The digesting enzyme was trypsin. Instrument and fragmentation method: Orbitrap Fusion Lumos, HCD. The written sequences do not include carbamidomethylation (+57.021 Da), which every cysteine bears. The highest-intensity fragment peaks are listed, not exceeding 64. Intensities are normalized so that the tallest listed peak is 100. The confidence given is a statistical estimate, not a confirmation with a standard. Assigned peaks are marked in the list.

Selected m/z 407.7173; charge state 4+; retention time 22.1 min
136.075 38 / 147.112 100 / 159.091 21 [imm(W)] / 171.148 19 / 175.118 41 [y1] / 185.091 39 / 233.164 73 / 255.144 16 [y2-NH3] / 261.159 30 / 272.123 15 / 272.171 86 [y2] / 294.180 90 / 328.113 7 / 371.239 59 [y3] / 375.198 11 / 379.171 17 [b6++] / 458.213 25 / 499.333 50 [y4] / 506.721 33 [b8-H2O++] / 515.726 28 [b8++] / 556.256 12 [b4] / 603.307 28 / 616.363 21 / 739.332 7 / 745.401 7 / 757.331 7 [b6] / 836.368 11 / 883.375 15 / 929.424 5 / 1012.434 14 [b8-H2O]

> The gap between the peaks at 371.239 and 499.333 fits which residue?
Delta = 128.094; match: lysine (K) (residue mass 128.095).

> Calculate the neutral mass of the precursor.
Subtract 1.00728 from the m/z and multiply the result by 4: 1626.840 Da.

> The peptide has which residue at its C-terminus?
Arginine [R].

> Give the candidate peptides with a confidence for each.
  HFRDNSWSVKVPR - 0.99

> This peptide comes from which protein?
RNA polymerase sigma-F factor (MSMEG_1804, A0QTD8), residues 95 to 107.

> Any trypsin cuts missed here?
Uncut after R3 and K10; total 2.

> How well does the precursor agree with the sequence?
A theoretical m/z of 407.7168 puts the error at +1.3 ppm.